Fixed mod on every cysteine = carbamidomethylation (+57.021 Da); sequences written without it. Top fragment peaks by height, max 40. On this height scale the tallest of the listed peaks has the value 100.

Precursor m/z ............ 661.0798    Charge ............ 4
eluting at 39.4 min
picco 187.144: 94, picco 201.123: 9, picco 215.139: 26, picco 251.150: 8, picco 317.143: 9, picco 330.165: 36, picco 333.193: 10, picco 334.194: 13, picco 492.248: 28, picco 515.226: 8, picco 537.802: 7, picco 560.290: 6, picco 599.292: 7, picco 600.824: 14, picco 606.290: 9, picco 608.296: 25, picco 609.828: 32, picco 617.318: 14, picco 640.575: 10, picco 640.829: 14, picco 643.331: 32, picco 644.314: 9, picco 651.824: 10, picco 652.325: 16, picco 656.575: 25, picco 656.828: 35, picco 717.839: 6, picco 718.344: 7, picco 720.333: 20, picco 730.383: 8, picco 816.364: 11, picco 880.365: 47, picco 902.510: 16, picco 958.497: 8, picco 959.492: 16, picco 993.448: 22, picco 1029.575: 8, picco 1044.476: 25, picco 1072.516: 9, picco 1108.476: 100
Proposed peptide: unknown
Observed mass: 2640.290 Da

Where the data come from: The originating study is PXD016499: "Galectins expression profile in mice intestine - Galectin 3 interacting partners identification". The sample is from Mus musculus. Recorded for this sample: strain: C57BL/6; material: jejunum enterocytes. Peptides were produced with trypsin as the protease. Precursors were fragmented using HCD.